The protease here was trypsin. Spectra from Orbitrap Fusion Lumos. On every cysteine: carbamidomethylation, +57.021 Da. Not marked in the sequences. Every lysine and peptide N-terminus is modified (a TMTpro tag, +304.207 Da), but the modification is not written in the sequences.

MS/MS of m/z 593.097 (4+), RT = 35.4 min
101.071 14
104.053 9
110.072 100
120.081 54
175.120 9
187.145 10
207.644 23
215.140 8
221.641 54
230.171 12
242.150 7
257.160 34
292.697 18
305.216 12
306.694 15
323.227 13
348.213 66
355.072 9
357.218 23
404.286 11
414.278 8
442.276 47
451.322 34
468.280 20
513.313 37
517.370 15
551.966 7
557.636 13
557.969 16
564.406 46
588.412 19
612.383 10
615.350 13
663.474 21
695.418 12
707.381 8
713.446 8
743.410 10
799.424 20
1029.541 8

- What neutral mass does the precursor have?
  The expression (m/z − 1.00728) × 4 evaluates to 2368.359 Da.

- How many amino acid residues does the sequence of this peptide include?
  Residue count: 15.

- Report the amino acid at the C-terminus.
  That is lysine (K).

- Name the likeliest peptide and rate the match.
  HAVTLLQVQDCHVLK
Match probability: 99%

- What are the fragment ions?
  immonium Q (101.07), immonium H (110.07), TL-28 internal (187.15), TL internal (215.14), b1(2+) (221.64), LQ internal (242.15), b2(2+) (257.16), cleaved tag (305.22), b3(2+) (306.69), b4-18(2+) (348.21), b4(2+) (357.22), a1 (414.28), b1 (442.28), y1 (451.32), b2 (513.31), y2 (564.41), b3 (612.38), y3 (663.47), b4-18 (695.42), y9-17(2+) (707.38)

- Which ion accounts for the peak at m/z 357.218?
  The signal at m/z 357.218 is annotated b4(2+): the first 4 residues (HAVT), charge 2+.

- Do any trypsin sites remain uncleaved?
  No missed cleavages.

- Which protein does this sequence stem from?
  Large ribosomal subunit protein uL3m (Mrpl3, Q99N95), residues 117 to 131.